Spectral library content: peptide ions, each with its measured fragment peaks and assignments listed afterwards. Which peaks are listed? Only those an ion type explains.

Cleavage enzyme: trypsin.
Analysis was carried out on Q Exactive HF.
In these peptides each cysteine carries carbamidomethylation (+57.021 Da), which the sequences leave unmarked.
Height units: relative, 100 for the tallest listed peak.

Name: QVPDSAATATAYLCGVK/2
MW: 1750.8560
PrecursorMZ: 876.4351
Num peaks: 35
129.102 7 y1-H2O
130.086 5 y1-NH3
136.075 6 Y immonium
147.113 8 y1
159.076 2 internal SA
185.092 14 internal PD-CO
200.139 100 a2
210.123 19 b2-H2O
211.106 6 b2-NH3
213.087 41 internal PD
228.134 22 b2
230.112 4 internal SAA
246.180 4 y2
282.108 21 internal PDS-H2O
300.118 40 internal PDS
317.126 2 internal CGV
371.155 19 internal PDSA
442.191 14 internal PDSAA
463.232 32 y4
543.238 7 internal PDSAAT
576.317 25 y5
739.378 21 y6
753.862 6 y15-H2O^2+
762.869 5 y15^2+
810.419 18 y7
867.425 2 parent-H2O^2+
911.463 34 y8
982.497 32 y9
1083.548 41 y10
1136.573 2 y11-H2O
1154.585 35 y11
1225.627 12 y12
1312.657 19 y13
1427.675 9 y14
1524.737 43 y15
Match confidence: 99%